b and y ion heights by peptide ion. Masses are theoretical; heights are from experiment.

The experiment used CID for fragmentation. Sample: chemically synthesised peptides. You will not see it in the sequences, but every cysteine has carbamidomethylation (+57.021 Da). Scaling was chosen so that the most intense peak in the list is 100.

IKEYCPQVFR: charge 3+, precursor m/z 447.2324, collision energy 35
(175.119 3) = y1+; (211.132 2) = y3++;
(242.186 5) = b2+; (267.650 2) = b4++;
(275.161 2) = y4++; (322.187 23) = y2+;
(323.687 100) = y5++; (347.665 47) = b5++;
(371.229 3) = b3+; (396.191 6) = b6++;
(403.703 32) = y6++; (421.256 36) = y3+;
(460.221 13) = b7++; (485.234 4) = y7++;
(509.755 13) = b8++; (534.292 11) = b4+;
(549.314 13) = y4+; (583.289 2) = b9++;
(613.803 17) = y9++; (646.367 41) = y5+;
(694.323 40) = b5+; (806.398 2) = y6+;
(919.434 2) = b7+

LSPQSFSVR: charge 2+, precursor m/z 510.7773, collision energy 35
(201.123 2) = b2+; (410.719 100) = y7++;
(454.235 2) = y8++; (595.320 1) = y5+;
(820.431 7) = y7+

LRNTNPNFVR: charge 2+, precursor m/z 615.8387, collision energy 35
(175.119 7) = y1+; (270.192 13) = b2+;
(274.187 6) = y2+; (316.679 2) = y5++;
(348.693 2) = b6++; (384.235 6) = b3+;
(405.714 6) = b7++; (421.256 9) = y3+;
(424.225 2) = y7++; (479.249 28) = b8++;
(485.283 6) = b4+; (528.783 4) = b9++;
(535.299 5) = y4+; (559.297 15) = y9++;
(599.326 69) = b5+; (632.352 94) = y5+;
(696.379 3) = b6+; (746.394 37) = y6+;
(810.422 33) = b7+; (847.442 39) = y7+;
(957.490 38) = b8+; (961.485 100) = y8+;
(1056.558 61) = b9+

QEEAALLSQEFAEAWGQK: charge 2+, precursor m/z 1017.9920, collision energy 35
(332.193 14) = y3+; (387.151 3) = b3+;
(458.188 4) = b4+; (518.272 20) = y4+;
(529.225 4) = b5+; (589.309 25) = y5+;
(597.283 2) = y10++; (640.799 2) = y11++;
(642.309 10) = b6+; (718.352 25) = y6+;
(753.883 1) = y13++; (755.393 16) = b7+;
(789.389 26) = y7+; (824.920 6) = y15++;
(842.425 7) = b8+; (889.441 2) = y16++;
(936.457 29) = y8+; (953.963 8) = y17++;
(970.484 7) = b9+; (1065.500 27) = y9+;
(1099.527 10) = b10+; (1193.559 26) = y10+;
(1246.595 10) = b11+; (1280.591 100) = y11+;
(1317.632 10) = b12+; (1393.675 45) = y12+;
(1446.675 10) = b13+; (1506.759 18) = y13+;
(1517.712 10) = b14+; (1577.796 7) = y14+;
(1648.833 3) = y15+; (1703.791 14) = b15+;
(1760.813 2) = b16+; (1777.875 2) = y16+;
(1888.871 2) = b17+

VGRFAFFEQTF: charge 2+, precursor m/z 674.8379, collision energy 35
(267.134 12) = y2+; (313.198 5) = b3+;
(395.193 8) = y3+; (460.267 8) = b4+;
(477.745 3) = b8++; (524.235 9) = y4+;
(531.304 20) = b5+; (541.775 20) = b9++;
(592.298 100) = b10++; (596.793 4) = y9++;
(625.304 11) = y10++; (678.372 3) = b6+;
(818.372 11) = y6+; (825.441 38) = b7+;
(889.409 2) = y7+; (954.483 37) = b8+;
(1036.477 8) = y8+; (1082.542 40) = b9+;
(1183.589 2) = b10+; (1192.579 1) = y9+

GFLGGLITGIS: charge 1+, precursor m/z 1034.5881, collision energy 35
(545.308 6) = b6+; (658.392 14) = b7+;
(717.414 2) = y8+; (759.440 13) = b8+;
(816.461 25) = b9+; (830.498 4) = y9+;
(929.545 100) = b10+

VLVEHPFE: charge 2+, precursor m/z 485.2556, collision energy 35
(148.060 1) = y1+; (213.160 32) = b2+;
(312.228 4) = b3+; (338.195 3) = b6++;
(379.179 5) = y6++; (392.182 7) = y3+;
(411.729 3) = b7++; (435.721 4) = y7++;
(441.271 4) = b4+; (529.241 5) = y4+;
(578.330 6) = b5+; (658.283 20) = y5+;
(757.352 100) = y6+; (822.451 5) = b7+;
(870.436 6) = y7+

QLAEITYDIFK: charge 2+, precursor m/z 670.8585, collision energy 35
(242.150 5) = b2+; (294.181 7) = y2+;
(313.187 4) = b3+; (407.265 7) = y3+;
(442.230 5) = b4+; (514.769 2) = y8++;
(522.292 13) = y4+; (550.287 4) = y9++;
(555.314 6) = b5+; (656.361 3) = b6+;
(685.356 29) = y5+; (786.403 100) = y6+;
(899.487 60) = y7+; (934.452 2) = b8+;
(1028.530 16) = y8+; (1047.536 2) = b9+;
(1099.567 34) = y9+

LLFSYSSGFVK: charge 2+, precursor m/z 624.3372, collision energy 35
(227.175 25) = b2+; (246.181 3) = y2+;
(374.244 8) = b3+; (393.250 3) = y3+;
(394.203 1) = y7++; (450.271 8) = y4+;
(461.276 8) = b4+; (511.253 30) = y9++;
(537.303 10) = y5+; (567.795 2) = y10++;
(711.371 3) = b6+; (787.398 24) = y7+;
(798.403 1) = b7+; (855.425 1) = b8+;
(874.430 36) = y8+; (1002.493 2) = b9+;
(1021.499 100) = y9+; (1101.562 6) = b10+;
(1134.583 1) = y10+

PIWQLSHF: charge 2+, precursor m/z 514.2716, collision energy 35
(166.086 13) = y1+; (211.144 28) = b2+;
(303.145 9) = y2+; (316.164 2) = y5++;
(390.177 15) = y3+; (397.223 7) = b3+;
(409.203 6) = y6++; (431.732 60) = b7++;
(465.745 3) = y7++; (503.261 18) = y4+;
(525.282 8) = b4+; (631.320 12) = y5+;
(638.366 9) = b5+; (725.398 5) = b6+;
(817.399 100) = y6+; (862.457 19) = b7+;
(930.483 5) = y7+

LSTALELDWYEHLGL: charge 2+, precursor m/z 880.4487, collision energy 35
(302.171 4) = b3+; (373.208 7) = b4+;
(439.266 25) = y4+; (459.229 1) = y7++;
(486.292 11) = b5+; (516.743 2) = y8++;
(568.309 21) = y5+; (615.335 21) = b6+;
(637.806 2) = y10++; (694.348 8) = y11++;
(728.419 19) = b7+; (729.867 55) = y12++;
(731.372 100) = y6+; (780.391 13) = y13++;
(786.391 36) = b13++; (814.901 78) = b14++;
(823.907 8) = y14++; (843.446 28) = b8+;
(917.452 58) = y7+; (1029.525 36) = b9+;
(1032.479 97) = y8+; (1145.563 70) = y9+;
(1192.589 13) = b10+; (1274.605 59) = y10+;
(1321.631 15) = b11+; (1387.689 20) = y11+;
(1458.726 21) = y12+; (1559.774 2) = y13+;
(1571.774 2) = b13+

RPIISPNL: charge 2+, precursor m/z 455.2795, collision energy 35
(132.102 4) = y1+; (246.145 5) = y2+;
(254.161 9) = b2+; (332.711 8) = b6++;
(343.198 67) = y3+; (367.245 9) = b3+;
(389.732 53) = b7++; (430.230 82) = y4+;
(480.329 100) = b4+; (543.314 4) = y5+;
(567.361 93) = b5+; (656.398 5) = y6+;
(664.414 1) = b6+; (778.457 57) = b7+

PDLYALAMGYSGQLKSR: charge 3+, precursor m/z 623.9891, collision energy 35
(213.087 20) = b2+; (262.151 3) = y2+;
(316.198 9) = y5++; (326.171 17) = b3+;
(344.709 2) = y6++; (388.225 4) = y7++;
(390.246 4) = y3+; (469.756 3) = y8++;
(489.234 14) = b4+; (498.267 18) = y9++;
(503.330 3) = y4+; (560.271 11) = b5+;
(563.787 25) = y10++; (599.306 32) = y11++;
(655.848 52) = y12++; (673.356 13) = b6+;
(688.410 5) = y6+; (691.366 54) = y13++;
(744.393 7) = b7+; (772.898 100) = y14++;
(775.442 8) = y7+; (829.440 91) = y15++;
(875.433 3) = b8+; (886.954 44) = y16++;
(932.455 3) = b9+; (938.505 3) = y8+;
(995.527 5) = y9+; (1126.567 2) = y10+

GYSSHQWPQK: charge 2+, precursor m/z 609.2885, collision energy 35
(221.092 5) = b2+; (266.611 2) = b5++;
(275.171 5) = y2+; (308.124 3) = b3+;
(372.224 77) = y3+; (412.214 24) = y6++;
(423.680 2) = b7++; (455.730 28) = y7++;
(472.206 10) = b8++; (499.246 54) = y8++;
(532.215 19) = b5+; (536.236 9) = b9++;
(558.303 57) = y4+; (580.778 20) = y9++;
(660.274 41) = b6+; (686.362 32) = y5+;
(823.421 27) = y6+; (846.353 100) = b7+;
(910.453 19) = y7+; (943.406 8) = b8+;
(997.485 21) = y8+; (1071.464 26) = b9+